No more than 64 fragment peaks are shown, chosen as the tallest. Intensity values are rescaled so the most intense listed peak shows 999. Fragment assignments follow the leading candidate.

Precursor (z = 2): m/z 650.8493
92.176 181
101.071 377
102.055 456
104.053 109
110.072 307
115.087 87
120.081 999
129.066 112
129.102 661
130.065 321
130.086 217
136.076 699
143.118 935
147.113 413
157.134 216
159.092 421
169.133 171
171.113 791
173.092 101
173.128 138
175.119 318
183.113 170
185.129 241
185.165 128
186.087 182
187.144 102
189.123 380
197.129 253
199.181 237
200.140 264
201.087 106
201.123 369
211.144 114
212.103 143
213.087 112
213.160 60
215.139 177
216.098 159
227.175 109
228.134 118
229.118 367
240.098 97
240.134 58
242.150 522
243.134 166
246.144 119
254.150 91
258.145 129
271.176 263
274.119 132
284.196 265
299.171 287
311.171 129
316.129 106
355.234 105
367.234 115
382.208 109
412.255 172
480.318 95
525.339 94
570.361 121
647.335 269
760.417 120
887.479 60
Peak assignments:
143.118 a2
171.113 b2
242.150 internal AGL
102.055 imm(E)
159.092 imm(W)
189.123 y2
101.071 imm(Q)
299.171 y4-H2O
284.196 b3
186.087 internal GAG
412.255 b4
246.144 y3
228.134 y3-H2O
355.234 internal LIQ
525.339 b5
Candidate sequences: {"GLIQLSWEGAGLG": "99%"}
Mods: none
Monoisotopic mass: 1299.6823 Da
Precursor mass error: +1.3 ppm
Matched intensity: 34%
Cleavages seen: 6 of 12
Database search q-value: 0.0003
Protein's organism: Aliivibrio salmonicida
Precursor neutral mass: 1299.684 Da
Order not fixed by the main ion series: G1-L2, S6-A10, L12-G13

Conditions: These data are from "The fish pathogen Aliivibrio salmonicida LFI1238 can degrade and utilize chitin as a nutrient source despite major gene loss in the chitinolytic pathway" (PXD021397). The sample is from Aliivibrio salmonicida LFI1238. Proteins were subjected to digestion with trypsin. The instrument in this experiment was Q Exactive; ions were fragmented by HCD.